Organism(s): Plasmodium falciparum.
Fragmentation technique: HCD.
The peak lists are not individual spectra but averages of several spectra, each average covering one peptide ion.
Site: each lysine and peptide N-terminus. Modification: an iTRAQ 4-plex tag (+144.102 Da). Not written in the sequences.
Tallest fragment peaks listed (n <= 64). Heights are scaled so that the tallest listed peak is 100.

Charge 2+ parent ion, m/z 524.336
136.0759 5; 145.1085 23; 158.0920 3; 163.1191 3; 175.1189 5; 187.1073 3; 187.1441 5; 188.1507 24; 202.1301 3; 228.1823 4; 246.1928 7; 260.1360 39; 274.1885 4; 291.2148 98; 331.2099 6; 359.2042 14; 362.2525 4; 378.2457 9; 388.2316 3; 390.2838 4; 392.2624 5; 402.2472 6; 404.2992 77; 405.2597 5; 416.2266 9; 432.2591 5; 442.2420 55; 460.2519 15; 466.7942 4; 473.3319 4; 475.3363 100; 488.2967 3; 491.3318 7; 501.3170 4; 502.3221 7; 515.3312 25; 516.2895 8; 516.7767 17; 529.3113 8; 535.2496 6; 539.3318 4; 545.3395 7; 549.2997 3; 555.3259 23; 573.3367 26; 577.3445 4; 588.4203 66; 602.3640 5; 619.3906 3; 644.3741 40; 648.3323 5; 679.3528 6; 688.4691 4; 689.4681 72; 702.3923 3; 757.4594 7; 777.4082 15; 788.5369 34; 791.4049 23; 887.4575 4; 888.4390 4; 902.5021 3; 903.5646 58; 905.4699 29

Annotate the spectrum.
y1 = 291.21, y2 = 404.30, y3 = 475.34, y4 = 588.42, y5 = 689.47, y6 = 788.54, b1 = 260.14, b2 = 359.20, b3 = 460.25, b4 = 573.34, b5 = 644.37, b6 = 757.46, y1-17 = 274.19, b3-18 = 442.24, b4-18 = 555.33, a2 = 331.21, a3 = 432.26, a4 = 545.34, parent-18^2+ = 515.33, whole tag = 145.11

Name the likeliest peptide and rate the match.
DVTLALK [99%]

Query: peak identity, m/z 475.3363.
What appears at m/z 475.3363 is y3, namely the last 3 residues (ALK), charge 1+.